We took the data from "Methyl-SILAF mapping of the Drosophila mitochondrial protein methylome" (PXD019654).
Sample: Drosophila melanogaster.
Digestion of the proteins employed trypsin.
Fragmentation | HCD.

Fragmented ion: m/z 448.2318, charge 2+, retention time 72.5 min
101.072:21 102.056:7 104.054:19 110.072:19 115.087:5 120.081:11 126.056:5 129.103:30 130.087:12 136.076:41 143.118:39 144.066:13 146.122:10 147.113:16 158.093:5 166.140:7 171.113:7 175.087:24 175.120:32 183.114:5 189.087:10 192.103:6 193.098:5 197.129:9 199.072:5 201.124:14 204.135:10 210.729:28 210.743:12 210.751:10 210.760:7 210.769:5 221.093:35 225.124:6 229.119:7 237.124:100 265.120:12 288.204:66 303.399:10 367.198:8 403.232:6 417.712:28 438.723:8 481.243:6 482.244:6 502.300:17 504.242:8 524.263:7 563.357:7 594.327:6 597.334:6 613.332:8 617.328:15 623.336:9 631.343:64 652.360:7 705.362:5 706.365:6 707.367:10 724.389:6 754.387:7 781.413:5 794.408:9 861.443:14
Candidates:
  TYEVDLR, secure
Chemical formula: C39H62N10O14
Monoisotopic mass: 894.4447 Da
Precursor mass error: +4.9 ppm
Matched intensity: 38%
Precursor neutral mass: 894.449 Da
Termini: one end was not made by the enzyme
Order not fixed by the main ion series: none
Annotated peaks: 102.056 imm. E, 136.076 imm. Y, 158.093 y_1-NH3, 175.120 y_1, 237.124 a_2, 265.120 b_2, 288.204 y_2, 403.232 y_3, 502.300 y_4, 613.332 y_5-H2O, 631.343 y_5, 794.408 y_6